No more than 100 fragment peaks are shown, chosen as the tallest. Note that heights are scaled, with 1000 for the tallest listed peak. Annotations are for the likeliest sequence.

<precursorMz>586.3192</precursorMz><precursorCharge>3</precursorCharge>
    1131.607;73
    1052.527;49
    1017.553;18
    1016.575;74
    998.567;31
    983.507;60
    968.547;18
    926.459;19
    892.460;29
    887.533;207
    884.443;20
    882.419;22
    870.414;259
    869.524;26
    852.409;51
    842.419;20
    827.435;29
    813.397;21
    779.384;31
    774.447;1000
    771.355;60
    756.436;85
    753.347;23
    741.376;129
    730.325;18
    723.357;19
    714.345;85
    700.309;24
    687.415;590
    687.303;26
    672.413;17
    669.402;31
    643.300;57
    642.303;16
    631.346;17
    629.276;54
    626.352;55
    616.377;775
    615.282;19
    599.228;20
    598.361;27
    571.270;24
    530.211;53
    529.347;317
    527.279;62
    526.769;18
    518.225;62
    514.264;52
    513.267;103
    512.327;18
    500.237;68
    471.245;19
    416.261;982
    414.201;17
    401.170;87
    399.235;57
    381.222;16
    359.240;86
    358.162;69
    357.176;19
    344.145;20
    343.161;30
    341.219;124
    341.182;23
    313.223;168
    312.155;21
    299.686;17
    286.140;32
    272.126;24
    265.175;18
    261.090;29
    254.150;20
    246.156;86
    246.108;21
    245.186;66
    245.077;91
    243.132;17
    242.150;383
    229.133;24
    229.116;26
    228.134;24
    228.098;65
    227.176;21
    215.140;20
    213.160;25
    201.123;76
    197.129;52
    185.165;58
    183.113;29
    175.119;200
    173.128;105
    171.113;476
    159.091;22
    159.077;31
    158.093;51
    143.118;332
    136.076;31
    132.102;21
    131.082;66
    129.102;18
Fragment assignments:
int(SA-CO)	131.082
a2	143.118
y1-NH3	158.093
int(SA)	159.077
b2	171.113
int(LS-CO)	173.128
y1	175.119
int(LS-H2O)	183.113
int(LS)	201.123
int(EL-CO)	215.140
int(SAS-H2O)	228.098
int(AVG)	228.134
int(DL)	229.116
y2-NH3	229.133
b3	242.150
int(EL)	243.132
int(DE)	245.077
int(SAS)	246.108
y2	246.156
y5^2	265.175
int(VGD)	272.126
int(GDL)	286.140
y6-H2O^2	299.686
a4	313.223
b4	341.219
int(AVGD)	343.161
int(DLD)	344.145
int(LDE)	358.162
y3	359.240
y4-NH3	399.235
int(GDLD)	401.170
y4	416.261
int(LDEL)	471.245
b6	513.267
y5	529.347
y6-H2O	598.361
y6	616.377
b7	626.352
y7-H2O	669.402
y7	687.415
b8	741.376
y8-H2O	756.436
y8	774.447
b9-H2O	852.409
y9-H2O	869.524
b9	870.414
y9	887.533
b10	983.507
y10-H2O	998.567
y10	1016.575
b11-H2O	1052.527
y11	1131.607
Possible sequences:
#1 VAAVGDLDELSASLGLAR [95%]
Formula: C75H129N21O27
Share of listed intensity explained: 84%
Bonds covered: 15 of 17
Neutral mass: 1755.936 Da

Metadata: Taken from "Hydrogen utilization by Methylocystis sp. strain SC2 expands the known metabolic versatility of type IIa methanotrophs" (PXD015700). Organism: Methylocystis hydrogenophila. Sample conditions: strain: SC2; material: cells. The protease used was trypsin. Recorded on Q Exactive.